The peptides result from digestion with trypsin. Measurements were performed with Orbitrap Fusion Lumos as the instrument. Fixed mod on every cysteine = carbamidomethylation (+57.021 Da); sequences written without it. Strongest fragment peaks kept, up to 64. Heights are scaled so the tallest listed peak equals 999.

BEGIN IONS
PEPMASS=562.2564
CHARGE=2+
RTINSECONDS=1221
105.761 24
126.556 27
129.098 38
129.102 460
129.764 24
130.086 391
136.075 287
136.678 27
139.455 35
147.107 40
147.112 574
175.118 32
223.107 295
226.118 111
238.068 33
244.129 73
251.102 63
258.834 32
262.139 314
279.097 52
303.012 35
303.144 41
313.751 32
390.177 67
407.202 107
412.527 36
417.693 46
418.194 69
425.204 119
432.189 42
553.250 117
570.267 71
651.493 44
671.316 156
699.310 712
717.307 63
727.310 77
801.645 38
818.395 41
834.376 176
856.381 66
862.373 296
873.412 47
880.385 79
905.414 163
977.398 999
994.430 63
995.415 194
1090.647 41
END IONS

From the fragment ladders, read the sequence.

Taking the precursor at m/z 562.2564 with its charge of 2+, we get a neutral mass of 1122.498 Da.

Stepping through the y ions from the C-terminus, beginning from water plus a proton (19.018):
y1 147.112: +128.094 = K
y2 262.139: +115.027 = D
y3 425.204: +163.065 = Y
y5 717.307: +292.103 = a gap, perhaps E + Y
y6 873.412: +156.105 = R
Going from the last y ion to the whole peptide (MH+): 250.09 = a gap, perhaps S + Y

With a proton (1.007) as the starting point, the b ladder from the N-terminus reads:
b2 251.102: +250.095 = a gap, perhaps S + Y
b3 407.202: +156.100 = R
b4 570.267: +163.065 = Y
b5 699.310: +129.043 = E
b6 862.373: +163.063 = Y
b7 977.398: +115.025 = D
From the final b ion to the full peptide (MH+, water subtracted): 128.10 = K

Combined: <250.095>RYEYDK. These steps give only the mass of each gap.

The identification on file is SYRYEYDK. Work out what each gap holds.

SY weighs 250.095, for the gap of 250.095.
Calculated mass 1122.498 Da; observed 1122.498 Da.

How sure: 0.99
Explained peaks: 129.102: y(1)-H2O, 130.086: y(1)-NH3, 136.075: imm(Y), 147.112: y(1), 223.107: a(2), 244.129: y(2)-H2O, 251.102: b(2), 262.139: y(2), 279.097: internal YD, 390.177: b(3)-NH3, 407.202: b(3), 425.204: y(3), 553.250: p-H2O^2+, 570.267: b(4), 671.316: a(5), 699.310: b(5), 717.307: y(5), 834.376: a(6), 856.381: y(6)-NH3, 862.373: b(6), 873.412: y(6), 977.398: b(7)